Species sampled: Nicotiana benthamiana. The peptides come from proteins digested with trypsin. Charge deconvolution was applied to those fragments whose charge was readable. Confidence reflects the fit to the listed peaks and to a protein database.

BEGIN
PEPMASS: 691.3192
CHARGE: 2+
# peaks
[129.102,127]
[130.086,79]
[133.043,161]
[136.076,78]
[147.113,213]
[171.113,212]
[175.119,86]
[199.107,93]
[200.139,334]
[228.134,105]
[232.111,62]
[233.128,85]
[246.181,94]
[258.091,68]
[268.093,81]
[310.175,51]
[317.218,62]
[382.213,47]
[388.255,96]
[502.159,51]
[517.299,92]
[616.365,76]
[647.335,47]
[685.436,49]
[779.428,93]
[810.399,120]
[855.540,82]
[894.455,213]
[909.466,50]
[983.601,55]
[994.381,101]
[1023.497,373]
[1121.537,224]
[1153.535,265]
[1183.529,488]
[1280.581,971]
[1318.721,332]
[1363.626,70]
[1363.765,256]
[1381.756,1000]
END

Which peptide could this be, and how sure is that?
TPC[Carbamidomethyl]EDYVEAAVK [0.99]

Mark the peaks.
129.102 y1-H2O; 130.086 y1-NH3; 133.043 immonium C(cam); 136.076 immonium Y; 147.113 y1; 171.113 a2; 199.107 b2; 246.181 y2; 258.091 internal-PC[Carbamidomethyl]; 317.218 y3; 388.255 y4; 502.159 internal-PC[Carbamidomethyl]ED; 517.299 y5; 616.365 y6; 779.428 y7; 894.455 y8; 994.381 b8; 1023.497 y9; 1183.529 y10; 1280.581 y11

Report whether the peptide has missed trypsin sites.
Zero.

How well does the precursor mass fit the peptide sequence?
Error +0.5 ppm vs. calculated m/z 691.3188.

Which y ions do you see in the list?
y1, y2, y3, y4, y5, y6, y7, y8, y9, y10 and y11.

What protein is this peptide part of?
RNA helicase (LOC104217996, A0A1U7VW91, Nicotiana sylvestris), residues 773 to 784 (other genes whose proteins hold it: 2).